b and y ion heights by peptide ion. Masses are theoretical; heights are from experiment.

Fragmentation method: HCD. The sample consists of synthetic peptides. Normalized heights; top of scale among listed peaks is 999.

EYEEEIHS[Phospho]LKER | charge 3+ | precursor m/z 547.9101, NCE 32
m/z 175.119 intensidad 551 "y1+"
m/z 273.174 intensidad 138 "y4++"
m/z 293.113 intensidad 258 "b2+"
m/z 304.162 intensidad 310 "y2+"
m/z 425.203 intensidad 999 "y6++"
m/z 432.257 intensidad 379 "y3+"
m/z 481.745 intensidad 534 "y7++"
m/z 545.341 intensidad 276 "y4+"
m/z 546.266 intensidad 310 "y8++"
m/z 610.787 intensidad 379 "y9++"
m/z 675.308 intensidad 482 "y10++"
m/z 712.339 intensidad 431 "y5+"
m/z 849.398 intensidad 103 "y6+"

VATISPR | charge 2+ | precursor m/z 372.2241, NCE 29
m/z 171.113 intensidad 360 "b2+"
m/z 175.119 intensidad 70 "y1+"
m/z 272.172 intensidad 90 "y2+"
m/z 359.204 intensidad 500 "y3+"
m/z 472.288 intensidad 270 "y4+"
m/z 573.336 intensidad 999 "y5+"
m/z 644.373 intensidad 539 "y6+"

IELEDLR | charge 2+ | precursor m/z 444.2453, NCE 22
m/z 175.119 intensidad 40 "y1+"
m/z 243.134 intensidad 629 "b2+"
m/z 288.203 intensidad 200 "y2+"
m/z 323.182 intensidad 40 "y5++"
m/z 356.218 intensidad 40 "b3+"
m/z 403.230 intensidad 60 "y3+"
m/z 485.261 intensidad 10 "b4+"
m/z 532.273 intensidad 150 "y4+"
m/z 600.288 intensidad 30 "b5+"
m/z 645.357 intensidad 999 "y5+"
m/z 774.399 intensidad 330 "y6+"